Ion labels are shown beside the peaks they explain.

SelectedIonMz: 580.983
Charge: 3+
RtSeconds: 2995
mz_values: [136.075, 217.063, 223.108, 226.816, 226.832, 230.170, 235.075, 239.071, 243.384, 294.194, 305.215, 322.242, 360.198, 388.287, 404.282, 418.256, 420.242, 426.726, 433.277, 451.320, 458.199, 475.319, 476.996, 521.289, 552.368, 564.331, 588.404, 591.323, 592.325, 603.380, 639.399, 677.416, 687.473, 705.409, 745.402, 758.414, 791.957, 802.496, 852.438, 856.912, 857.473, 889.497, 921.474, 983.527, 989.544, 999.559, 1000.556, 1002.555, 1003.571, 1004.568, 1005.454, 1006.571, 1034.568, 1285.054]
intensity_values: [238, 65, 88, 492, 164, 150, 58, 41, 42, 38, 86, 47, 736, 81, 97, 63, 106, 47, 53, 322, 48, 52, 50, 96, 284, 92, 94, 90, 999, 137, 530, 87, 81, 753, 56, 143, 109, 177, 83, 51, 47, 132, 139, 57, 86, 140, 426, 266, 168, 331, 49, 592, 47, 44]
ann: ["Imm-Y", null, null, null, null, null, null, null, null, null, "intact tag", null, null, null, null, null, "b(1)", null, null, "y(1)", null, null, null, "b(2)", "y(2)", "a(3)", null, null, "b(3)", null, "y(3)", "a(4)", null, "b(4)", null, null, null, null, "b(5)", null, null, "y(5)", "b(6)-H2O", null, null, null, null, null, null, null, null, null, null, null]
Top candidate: [+304.2071]-DTAIM[+15.9949]SYSTK[+304.2071]
Probability: 99%
Modifications: a TMTpro tag on the N-terminus, oxidation on M5 and a TMTpro tag on K10
Molecular formula: C63[13C]14H127N13[15N]4O25S
Intensity explained: 41%
Bonds covered: 8 of 9
Likely also present: [+304.2071]-VALVDGQR [z=2] - y(3) 360.198, b(2) 475.319, b(3) 588.404, b(4) 687.473, y(7) 758.414, b(5) 802.496

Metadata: Peptides were produced with trypsin as the protease. What were the spectra measured on? Orbitrap Fusion Lumos.